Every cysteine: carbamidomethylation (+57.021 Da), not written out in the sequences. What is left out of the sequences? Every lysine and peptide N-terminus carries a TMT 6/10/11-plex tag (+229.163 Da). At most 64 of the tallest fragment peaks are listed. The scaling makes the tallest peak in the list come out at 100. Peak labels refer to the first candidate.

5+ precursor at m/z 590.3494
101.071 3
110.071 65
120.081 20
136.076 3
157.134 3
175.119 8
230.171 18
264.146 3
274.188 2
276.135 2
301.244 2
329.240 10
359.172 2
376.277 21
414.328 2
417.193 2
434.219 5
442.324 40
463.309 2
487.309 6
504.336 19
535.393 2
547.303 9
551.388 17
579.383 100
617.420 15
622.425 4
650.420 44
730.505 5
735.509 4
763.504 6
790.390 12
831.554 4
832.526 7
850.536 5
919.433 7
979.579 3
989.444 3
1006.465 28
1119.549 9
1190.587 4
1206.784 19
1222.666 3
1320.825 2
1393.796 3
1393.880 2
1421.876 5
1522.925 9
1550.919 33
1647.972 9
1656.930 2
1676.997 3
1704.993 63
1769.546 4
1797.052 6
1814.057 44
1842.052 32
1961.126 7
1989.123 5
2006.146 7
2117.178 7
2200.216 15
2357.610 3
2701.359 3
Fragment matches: 376.277 is y1; 504.336 is y2; 617.420 is y3; 730.505 is y4; 831.554 is y5; 1206.784 is b4; 1320.825 is b5; 1421.876 is b6; 1550.919 is b7; 1647.972 is b8; 1704.993 is b9; 1842.052 is b10; 1989.123 is b11; 2117.178 is b12; 487.309 is y2-NH3; 2200.216 is b13-H2O; 1393.880 is a6; 1522.925 is a7; 1676.997 is a9; 1814.057 is a10; 1961.126 is a11; 276.135 is int. FQ; 101.071 is imm Q; 110.071 is imm H; 120.081 is imm F; 230.171 is tag ion
Best hit: KFKDNTEPGHFQTLLQK (99%)
Molecular formula: C124[13C]16H223N29[15N]4O35; Calculated mass: 2946.7103 Da; Cleavages seen: 13 of 16; Protein: TBC1 domain family member 2B (TBC1D2B, Q9UPU7)

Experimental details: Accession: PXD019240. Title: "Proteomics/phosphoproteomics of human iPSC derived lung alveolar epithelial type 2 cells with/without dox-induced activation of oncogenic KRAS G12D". In terms of species, the sample is from Homo sapiens. The sample: strain: iPSC line with NKX2-1 GFP and SFTPC tdTomato reporters; material: iPSC-derived alveolar epithelial type 2 cells; genotype: doxycycline-inducible KRAS G12D in AAVS1; extract: whole proteome; tmt mix: doxycycline vs vehicle. The proteins were cleaved with trypsin. Spectrometer: Q Exactive HF-X. Where isotope peaks gave a fragment's charge, it was converted to its singly charged m/z.